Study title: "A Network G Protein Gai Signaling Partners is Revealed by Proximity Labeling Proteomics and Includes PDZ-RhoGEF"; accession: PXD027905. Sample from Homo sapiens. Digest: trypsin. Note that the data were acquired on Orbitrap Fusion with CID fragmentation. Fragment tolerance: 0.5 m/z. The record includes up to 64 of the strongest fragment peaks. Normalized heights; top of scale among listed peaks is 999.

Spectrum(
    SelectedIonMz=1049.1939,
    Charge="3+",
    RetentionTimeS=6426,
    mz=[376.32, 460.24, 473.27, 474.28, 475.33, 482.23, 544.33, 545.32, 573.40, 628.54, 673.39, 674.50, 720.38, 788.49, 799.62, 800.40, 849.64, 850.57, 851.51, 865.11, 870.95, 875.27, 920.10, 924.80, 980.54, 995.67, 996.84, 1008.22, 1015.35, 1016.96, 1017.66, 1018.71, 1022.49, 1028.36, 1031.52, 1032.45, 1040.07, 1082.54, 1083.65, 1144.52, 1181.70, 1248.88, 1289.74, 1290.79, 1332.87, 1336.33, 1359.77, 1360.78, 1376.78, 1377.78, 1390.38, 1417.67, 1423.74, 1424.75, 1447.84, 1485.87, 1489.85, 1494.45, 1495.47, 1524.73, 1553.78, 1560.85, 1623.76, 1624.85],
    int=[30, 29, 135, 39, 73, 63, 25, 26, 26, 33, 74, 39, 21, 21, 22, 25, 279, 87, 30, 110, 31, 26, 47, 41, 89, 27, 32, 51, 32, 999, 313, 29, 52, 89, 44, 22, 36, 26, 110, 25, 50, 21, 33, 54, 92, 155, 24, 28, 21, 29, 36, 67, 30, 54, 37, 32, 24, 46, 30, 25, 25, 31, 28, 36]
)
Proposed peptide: (tmt)-HDGTGGQSIYGDK(tmt)FEDENFDVK(tmt), probability 90%
Formula: C130[13C]12H212N31[15N]3O46; Theoretical neutral mass: 3144.5609 Da; Precursor error: -0.3 ppm; Explained intensity: 43%; Cleavages seen: 7 of 21; Source protein: E3 SUMO-protein ligase RanBP2 (RANBP2, P49792); Protein positions: 3130-3151; Precursor neutral mass: 3144.560 Da; Order not fixed by the main ion series: G3-I9, Y10-D12, K13-D16, E17-D20
Marked peaks: 376.32 (y1+), 475.33 (y2+), 482.23 (b2+), 573.40 (y3-NH3+), 865.11 (y10++), 980.54 (y6+), 1016.96 (b15-H2O++), 1082.54 (b9+), 1083.65 (b16++), 1332.87 (y20++), 1336.33 (b20++), 1390.38 (y21++), 1417.67 (b12+)